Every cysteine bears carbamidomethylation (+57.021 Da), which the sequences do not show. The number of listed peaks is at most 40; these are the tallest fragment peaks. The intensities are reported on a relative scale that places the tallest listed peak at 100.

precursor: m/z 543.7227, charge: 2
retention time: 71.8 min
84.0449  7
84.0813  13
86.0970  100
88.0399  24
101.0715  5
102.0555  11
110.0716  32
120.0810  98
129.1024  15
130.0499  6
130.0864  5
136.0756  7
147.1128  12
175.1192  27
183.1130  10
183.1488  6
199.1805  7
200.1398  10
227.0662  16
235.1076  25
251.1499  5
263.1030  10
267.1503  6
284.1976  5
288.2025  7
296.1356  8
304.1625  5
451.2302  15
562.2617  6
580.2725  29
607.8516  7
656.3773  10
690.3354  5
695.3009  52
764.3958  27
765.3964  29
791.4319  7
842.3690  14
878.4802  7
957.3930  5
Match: [Acetyl]-SDFDEFER (almost certain, 99%)
Calculated mass: 1085.4302 Da | Precursor mass error: +0.6 ppm | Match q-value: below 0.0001 | Measured neutral mass: 1085.431 Da | Residues the ladder does not order: none
Explained peaks: immonium E-H2O = 84.0449, immonium D = 88.0399, a1 = 102.0555, immonium F = 120.0810, b1 = 130.0499, y1 = 175.1192, b2-H2O = 227.0662, internal DF-CO = 235.1076, internal DF = 263.1030, y2 = 304.1625, y3 = 451.2302, y4-H2O = 562.2617, y4 = 580.2725, y5 = 695.3009, y6 = 842.3690, y7 = 957.3930

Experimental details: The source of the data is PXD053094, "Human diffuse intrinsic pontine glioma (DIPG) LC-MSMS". The sample under study is from Homo sapiens. Sample details: material: anti-Flag immunoprecipitate from whole-cell lysate; extract: Flag affinity pull-down, SDS-PAGE gel bands. Peptides were generated by digestion with trypsin. The peptide ions were fragmented by HCD; the mass spectrometer was Q Exactive HF.